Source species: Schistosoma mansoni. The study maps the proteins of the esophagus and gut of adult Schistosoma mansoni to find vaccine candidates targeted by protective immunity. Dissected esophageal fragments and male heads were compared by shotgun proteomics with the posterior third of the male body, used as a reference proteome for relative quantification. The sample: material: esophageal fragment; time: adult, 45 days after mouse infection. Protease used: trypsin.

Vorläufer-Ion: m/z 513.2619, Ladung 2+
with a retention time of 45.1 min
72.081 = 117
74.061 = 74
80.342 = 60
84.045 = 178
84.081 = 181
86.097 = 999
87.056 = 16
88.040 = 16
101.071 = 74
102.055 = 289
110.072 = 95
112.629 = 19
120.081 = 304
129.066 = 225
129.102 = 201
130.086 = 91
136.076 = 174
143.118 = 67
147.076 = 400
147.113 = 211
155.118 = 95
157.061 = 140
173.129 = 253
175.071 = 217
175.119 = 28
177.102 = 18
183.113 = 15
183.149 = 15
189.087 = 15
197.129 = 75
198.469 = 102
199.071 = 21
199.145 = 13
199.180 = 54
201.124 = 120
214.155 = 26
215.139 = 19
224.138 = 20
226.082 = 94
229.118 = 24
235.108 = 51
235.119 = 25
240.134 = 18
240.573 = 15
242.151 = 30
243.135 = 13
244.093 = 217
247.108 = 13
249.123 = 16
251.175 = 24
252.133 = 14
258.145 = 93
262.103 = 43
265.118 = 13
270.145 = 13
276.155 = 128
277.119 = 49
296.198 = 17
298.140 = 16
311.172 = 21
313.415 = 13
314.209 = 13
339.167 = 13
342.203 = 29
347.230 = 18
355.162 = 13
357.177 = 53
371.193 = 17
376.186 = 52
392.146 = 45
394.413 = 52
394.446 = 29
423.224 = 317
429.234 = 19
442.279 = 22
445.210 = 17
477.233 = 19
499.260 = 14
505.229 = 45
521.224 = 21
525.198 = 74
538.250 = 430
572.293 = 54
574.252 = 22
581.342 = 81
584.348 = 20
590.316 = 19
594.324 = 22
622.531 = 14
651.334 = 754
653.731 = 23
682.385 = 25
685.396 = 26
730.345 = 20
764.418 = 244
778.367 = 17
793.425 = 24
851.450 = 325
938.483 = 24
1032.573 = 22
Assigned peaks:
  147.11 y1 +K
  276.16 y2 +E
  423.22 y3 +F
  538.25 y4 +D
  651.33 y5 +I
  764.42 y6 +L
  851.45 y7 +S
  938.48 y8 +S
  175.07 b2 +SS
  262.10 b3 +S
  129.10 y1-H2O
  130.09 y1-NH3
  258.15 y2-H2O
  521.22 y4-NH3
  157.06 b2-H2O
  244.09 b3-H2O
  357.18 b4-H2O
  147.08 a2
  173.13 int SL-CO
  183.11 int SL-H2O
  201.12 int SL
  229.12 int ID
  249.12 int FE-CO
  277.12 int FE
  296.20 int SLI-H2O
  314.21 int SLI
  342.20 int LID
  376.19 int IDF
  392.15 int DFE
  429.23 int SLID
  505.23 int IDFE
  84.05 imm E-H2O
  84.08 imm K-NH3
  86.10 imm L/I
  88.04 imm D
  102.06 imm E
  120.08 imm F
Shortlist:
- SSSLIDFEK, 99%
Modified residues: none
Bonds covered: 8 of 8
Protein: Dymeclin (A0A3Q0KI24)
Protein positions: 46-54
Organism: Schistosoma mansoni